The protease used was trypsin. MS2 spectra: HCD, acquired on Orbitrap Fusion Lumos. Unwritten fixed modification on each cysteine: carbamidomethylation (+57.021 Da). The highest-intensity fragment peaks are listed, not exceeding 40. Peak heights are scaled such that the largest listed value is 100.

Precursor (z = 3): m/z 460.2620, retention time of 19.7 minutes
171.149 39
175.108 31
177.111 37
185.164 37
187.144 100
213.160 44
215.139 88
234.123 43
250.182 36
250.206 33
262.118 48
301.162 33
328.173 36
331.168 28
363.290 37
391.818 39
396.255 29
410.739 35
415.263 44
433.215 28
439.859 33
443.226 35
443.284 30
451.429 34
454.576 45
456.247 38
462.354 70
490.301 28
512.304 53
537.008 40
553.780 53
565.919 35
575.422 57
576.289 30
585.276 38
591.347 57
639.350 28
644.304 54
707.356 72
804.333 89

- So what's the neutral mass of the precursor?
  It comes to 1377.764 Da, via (m/z − 1.00728) × 3.

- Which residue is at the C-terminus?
  Lysine, i.e. K.

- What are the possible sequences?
  TLHYECIVLVK(+4) (99%)

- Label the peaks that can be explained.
  a(2) 187.144; b(6) 804.333; b(2) 215.139; y(4) 462.354; b(5) 644.304; y(3) 363.290; y(2) 250.206

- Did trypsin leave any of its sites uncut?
  None were missed.

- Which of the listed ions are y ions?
  y2, y3 and y4.

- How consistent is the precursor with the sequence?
  Against the calculated m/z of 460.2615, the error is +1.0 ppm.